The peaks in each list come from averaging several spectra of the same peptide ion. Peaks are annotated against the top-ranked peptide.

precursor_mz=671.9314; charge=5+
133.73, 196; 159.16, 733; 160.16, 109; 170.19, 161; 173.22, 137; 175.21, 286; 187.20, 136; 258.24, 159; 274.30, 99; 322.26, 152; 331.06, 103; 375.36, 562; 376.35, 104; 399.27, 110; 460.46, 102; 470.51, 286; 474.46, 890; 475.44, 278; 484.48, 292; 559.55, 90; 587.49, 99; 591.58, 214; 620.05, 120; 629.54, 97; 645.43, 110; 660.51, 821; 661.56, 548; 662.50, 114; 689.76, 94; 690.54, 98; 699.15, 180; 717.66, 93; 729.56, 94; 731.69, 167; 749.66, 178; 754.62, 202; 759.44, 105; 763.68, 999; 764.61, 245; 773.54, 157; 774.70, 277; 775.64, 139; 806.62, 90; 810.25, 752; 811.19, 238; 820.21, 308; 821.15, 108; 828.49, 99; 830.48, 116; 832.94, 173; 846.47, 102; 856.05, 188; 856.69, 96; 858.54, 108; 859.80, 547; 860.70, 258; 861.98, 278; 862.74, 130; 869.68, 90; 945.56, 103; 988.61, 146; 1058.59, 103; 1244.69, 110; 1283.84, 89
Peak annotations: 159.16 imm(W), 175.21 y1, 187.20 b2-18, 274.30 y2, 375.36 y3, 376.35 y3 iso1, 399.27 b4, 474.46 y4, 475.44 y4 iso1, 484.48 b9(2+), 591.58 b11(2+), 620.05 b12(2+), 645.43 b6, 660.51 y5, 754.62 b15-18(2+), 763.68 b15(2+), 773.54 y6, 774.70 y13(2+), 810.25 y14(2+), 820.21 b16(2+), 830.48 b8, 859.80 y15(2+), 861.98 y24(3+) or b25(3+), 869.68 b17(2+), 1244.69 y11
Assignment: M[Oxidation]GGHFVQGHVDGTGEIVAFRPDGDSLWVTVR
How sure: 0.99
Share of listed intensity explained: 60% | Cleavages seen: 17 of 30

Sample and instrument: Sample source (organism): Zea mays. The fragmentation method was HCD. Low-resolution MS/MS; allow 0.5 m/z on fragment masses.